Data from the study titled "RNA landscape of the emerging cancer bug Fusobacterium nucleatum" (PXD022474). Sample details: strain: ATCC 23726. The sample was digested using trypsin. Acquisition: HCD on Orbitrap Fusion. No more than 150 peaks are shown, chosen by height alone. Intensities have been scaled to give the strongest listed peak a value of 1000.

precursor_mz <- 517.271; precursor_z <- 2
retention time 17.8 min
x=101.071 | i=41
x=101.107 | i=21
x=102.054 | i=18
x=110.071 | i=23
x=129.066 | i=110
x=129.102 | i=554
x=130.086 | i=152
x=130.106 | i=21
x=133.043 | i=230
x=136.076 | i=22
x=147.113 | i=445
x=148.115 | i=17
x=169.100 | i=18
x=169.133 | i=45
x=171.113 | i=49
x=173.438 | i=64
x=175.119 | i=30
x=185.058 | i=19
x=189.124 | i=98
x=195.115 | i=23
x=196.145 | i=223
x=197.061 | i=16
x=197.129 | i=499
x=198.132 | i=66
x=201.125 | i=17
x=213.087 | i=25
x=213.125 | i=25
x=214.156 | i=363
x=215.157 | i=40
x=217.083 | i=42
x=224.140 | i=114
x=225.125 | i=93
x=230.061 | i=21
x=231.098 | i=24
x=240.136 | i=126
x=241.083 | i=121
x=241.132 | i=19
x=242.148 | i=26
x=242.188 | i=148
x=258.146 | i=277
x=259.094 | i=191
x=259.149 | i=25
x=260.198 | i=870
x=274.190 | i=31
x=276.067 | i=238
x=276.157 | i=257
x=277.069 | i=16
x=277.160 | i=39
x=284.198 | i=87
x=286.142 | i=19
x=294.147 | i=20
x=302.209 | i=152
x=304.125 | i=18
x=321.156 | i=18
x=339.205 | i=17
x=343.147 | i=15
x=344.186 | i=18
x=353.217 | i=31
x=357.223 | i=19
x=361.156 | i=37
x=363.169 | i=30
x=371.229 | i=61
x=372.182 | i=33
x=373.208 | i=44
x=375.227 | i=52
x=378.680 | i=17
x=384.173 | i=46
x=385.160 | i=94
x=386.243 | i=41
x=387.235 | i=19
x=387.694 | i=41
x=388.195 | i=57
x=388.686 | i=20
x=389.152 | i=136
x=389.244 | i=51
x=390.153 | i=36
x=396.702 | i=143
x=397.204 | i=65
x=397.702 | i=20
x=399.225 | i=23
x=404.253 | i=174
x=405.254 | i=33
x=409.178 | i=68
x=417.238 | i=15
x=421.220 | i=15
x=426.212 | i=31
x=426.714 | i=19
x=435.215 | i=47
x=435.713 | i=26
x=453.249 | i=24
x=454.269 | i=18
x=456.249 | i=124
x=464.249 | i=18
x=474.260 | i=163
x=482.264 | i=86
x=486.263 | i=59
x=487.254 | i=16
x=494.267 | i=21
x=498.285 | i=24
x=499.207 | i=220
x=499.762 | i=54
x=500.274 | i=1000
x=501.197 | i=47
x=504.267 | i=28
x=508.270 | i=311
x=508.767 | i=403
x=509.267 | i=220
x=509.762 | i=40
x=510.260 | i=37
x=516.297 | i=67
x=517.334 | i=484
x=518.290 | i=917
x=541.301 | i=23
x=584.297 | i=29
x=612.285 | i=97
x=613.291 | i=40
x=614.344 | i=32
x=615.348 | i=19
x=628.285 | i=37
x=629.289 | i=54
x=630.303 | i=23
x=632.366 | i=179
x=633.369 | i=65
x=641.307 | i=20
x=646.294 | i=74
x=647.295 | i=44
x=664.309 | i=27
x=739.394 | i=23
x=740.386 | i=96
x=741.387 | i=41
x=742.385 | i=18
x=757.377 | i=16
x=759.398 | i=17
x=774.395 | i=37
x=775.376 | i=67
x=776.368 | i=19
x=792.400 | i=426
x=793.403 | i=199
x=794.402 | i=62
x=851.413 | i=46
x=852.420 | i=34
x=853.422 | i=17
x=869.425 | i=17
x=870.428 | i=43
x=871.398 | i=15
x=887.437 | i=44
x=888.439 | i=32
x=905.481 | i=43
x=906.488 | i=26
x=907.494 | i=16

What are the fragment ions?
147.113 (y1 +K), 276.157 (y2 +E), 404.253 (y3 +K), 632.366 (y5 +DL), 792.400 (y6 +C(cam)), 396.702 (y6²⁺), 905.481 (y7 +I), 453.249 (y7²⁺), 242.148 (b2 +QI), 630.303 (b5 +C(cam)DL), 887.437 (b7 +KE), 129.102 (y1-H2O), 130.086 (y1-NH3), 258.146 (y2-H2O), 386.243 (y3-H2O), 774.395 (y6-H2O), 775.376 (y6-NH3), 387.694 (y6-H2O²⁺), 224.140 (b2-H2O), 225.125 (b2-NH3), 384.173 (b3-H2O), 385.160 (b3-NH3), 499.207 (b4-H2O), 612.285 (b5-H2O), 740.386 (b6-H2O), 869.425 (b7-H2O), 435.215 (b7-H2O²⁺), 101.071 (a1), 214.156 (a2), 508.270 (prec-H2O²⁺), 508.767 (prec-NH3²⁺), 371.229 (internal LKE), 389.152 (internal IC(cam)D), 486.263 (internal DLKE), 101.107 (imm(K)), 102.054 (imm(E)), 133.043 (imm(C(cam))), 130.106 (y1-H2O 13C), 148.115 (y1 13C), 215.157 (a2 13C), 259.149 (y2-H2O 13C), 277.160 (y2 13C), 390.153 (internal IC(cam)D 13C), 397.204 (y6²⁺ 13C), 397.702 (y6²⁺ 13C2), 405.254 (y3 13C), 435.713 (b7-H2O²⁺ 13C), 509.267 (prec-NH3²⁺ 13C), 613.291 (b5-H2O 13C), 633.369 (y5 13C), 741.387 (b6-H2O 13C), 742.385 (b6-H2O 13C2), 793.403 (y6 13C), 794.402 (y6 13C2), 888.439 (b7 13C), 906.488 (y7 13C), 907.494 (y7 13C2)

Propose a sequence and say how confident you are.
* QIC(cam)DLKEK | secure, 98%